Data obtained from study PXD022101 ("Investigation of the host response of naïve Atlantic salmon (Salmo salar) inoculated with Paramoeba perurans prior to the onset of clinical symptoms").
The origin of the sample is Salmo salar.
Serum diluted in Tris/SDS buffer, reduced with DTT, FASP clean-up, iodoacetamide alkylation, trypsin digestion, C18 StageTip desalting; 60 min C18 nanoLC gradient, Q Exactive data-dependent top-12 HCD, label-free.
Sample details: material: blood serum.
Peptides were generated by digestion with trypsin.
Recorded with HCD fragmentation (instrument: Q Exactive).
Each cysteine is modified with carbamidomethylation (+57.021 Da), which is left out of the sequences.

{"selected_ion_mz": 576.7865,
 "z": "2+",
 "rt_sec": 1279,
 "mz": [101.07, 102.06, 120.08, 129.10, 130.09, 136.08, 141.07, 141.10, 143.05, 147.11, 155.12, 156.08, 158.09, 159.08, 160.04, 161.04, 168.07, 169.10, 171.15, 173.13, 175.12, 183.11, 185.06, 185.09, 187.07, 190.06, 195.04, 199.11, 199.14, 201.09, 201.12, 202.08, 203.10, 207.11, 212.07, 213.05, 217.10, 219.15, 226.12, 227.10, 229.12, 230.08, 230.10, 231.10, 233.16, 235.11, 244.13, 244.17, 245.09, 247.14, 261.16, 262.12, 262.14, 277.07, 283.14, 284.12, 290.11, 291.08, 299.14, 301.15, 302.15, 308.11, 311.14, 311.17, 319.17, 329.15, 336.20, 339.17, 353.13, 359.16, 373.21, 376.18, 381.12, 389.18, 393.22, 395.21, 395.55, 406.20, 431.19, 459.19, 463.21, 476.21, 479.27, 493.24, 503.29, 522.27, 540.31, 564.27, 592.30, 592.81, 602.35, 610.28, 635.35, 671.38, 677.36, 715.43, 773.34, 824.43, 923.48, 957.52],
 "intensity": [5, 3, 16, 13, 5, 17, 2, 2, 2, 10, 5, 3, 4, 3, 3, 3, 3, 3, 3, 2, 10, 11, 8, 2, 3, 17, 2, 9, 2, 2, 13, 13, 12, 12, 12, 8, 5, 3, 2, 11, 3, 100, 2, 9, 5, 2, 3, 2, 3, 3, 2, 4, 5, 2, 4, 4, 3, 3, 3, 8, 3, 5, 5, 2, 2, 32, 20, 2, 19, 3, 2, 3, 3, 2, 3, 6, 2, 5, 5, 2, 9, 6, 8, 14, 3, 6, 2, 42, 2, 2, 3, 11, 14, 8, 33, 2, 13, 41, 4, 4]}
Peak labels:
175.12 y1
319.17 y3
406.20 y4
493.24 y5
564.27 y6
677.36 y7
824.43 y8
230.08 b2
329.15 b3
476.21 b4
158.09 y1-NH3
302.15 y3-NH3
389.18 y4-NH3
212.07 b2-H2O
213.05 b2-NH3
311.14 b3-H2O
459.19 b4-NH3
202.08 a2
301.15 a3
141.07 int. AS-H2O
159.08 int. AS
219.15 int. VF-CO
233.16 int. FI-CO
247.14 int. VF
261.16 int. FI
120.08 Imm-F
Best match: DNVFIASSGSR
Confidence: 99%
Molecular formula: C48H77N15O18 | Theoretical neutral mass: 1151.5571 Da | Matched intensity: 48% | Bond coverage: 8 of 10 | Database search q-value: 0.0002 | Neutral mass: 1151.558 Da | Residues the ladder does not order: D1-N2, G9-S10